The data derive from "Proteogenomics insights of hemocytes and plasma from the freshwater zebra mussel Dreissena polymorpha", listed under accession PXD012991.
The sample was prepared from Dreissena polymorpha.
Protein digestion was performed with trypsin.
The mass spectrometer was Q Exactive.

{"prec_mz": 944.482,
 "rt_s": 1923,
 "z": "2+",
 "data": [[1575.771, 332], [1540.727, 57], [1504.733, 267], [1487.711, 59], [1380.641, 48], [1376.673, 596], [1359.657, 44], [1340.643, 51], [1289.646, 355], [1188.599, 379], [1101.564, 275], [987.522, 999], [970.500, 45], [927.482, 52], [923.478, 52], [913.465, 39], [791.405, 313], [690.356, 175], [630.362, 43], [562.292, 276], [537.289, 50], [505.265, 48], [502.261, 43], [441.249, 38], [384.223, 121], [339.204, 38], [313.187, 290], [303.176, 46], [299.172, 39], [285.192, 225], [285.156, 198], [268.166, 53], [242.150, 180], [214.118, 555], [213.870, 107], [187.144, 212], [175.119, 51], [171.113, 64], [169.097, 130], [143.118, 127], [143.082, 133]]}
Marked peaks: b(2) (143.08), int AV-28 (143.12), int AV (171.11), y(1) (175.12), b(3) (214.12), int AAV (242.15), a(4) (285.19), int VAQ (299.17), y(3) (303.18), b(4) (313.19), b(5) (384.22), y(6) (562.29), y(7) (690.36), y(8) (791.41), y(10)-17 (970.50), y(10) (987.52), y(11) (1101.56), y(12) (1188.60), y(13) (1289.65), y(14)-17 (1359.66), y(14) (1376.67), y(15)-17 (1487.71), y(15) (1504.73), y(16) (1575.77)
Best hit: AAAVAQSTSNPVTQGTTGAR, 0.99
PTMs: none
Chemical formula: C76H130N26O30
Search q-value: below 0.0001
Precursor neutral mass: 1886.949 Da
Residues whose order the peaks leave open: P11-V12, G15-T17, G18-A19